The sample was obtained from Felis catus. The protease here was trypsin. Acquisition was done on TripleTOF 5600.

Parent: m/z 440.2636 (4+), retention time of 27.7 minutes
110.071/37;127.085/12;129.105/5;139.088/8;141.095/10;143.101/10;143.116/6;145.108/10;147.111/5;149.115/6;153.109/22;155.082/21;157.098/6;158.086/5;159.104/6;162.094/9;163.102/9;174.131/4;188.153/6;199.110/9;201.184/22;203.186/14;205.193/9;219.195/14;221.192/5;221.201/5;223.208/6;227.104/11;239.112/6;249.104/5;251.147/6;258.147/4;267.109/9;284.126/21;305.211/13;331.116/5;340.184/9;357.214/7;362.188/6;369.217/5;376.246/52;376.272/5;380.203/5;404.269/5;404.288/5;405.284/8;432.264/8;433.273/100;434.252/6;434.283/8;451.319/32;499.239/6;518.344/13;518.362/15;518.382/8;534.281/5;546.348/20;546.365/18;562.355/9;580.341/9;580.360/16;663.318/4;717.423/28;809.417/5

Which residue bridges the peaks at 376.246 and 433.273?
Observed difference: 57.027. Matching residue: glycine (G). Residue mass: 57.021.

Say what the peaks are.
110.071 = immonium H, 127.085 = int. GP-CO, 155.082 = int. GP, 157.098 = int. VG, 199.110 = int. PE-CO, 227.104 = int. PE, 239.112 = int. HE-CO, 267.109 = int. HE, 284.126 = int. GPE, 305.211 = whole tag, 340.184 = int. PEL, 376.246 = b1, 405.284 = a2, 433.273 = b2, 451.319 = y1, 518.362 = a3, 546.348 = b3, 562.355 = y2-H2O, 580.360 = y2, 717.423 = y3

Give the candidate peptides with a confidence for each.
[iTRAQ8plex]-AGLVGPELHEK[iTRAQ8plex] [0.99]

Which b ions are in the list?
b1, b2 and b3.

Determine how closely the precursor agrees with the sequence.
Calc. m/z 440.2647, error -2.5 ppm.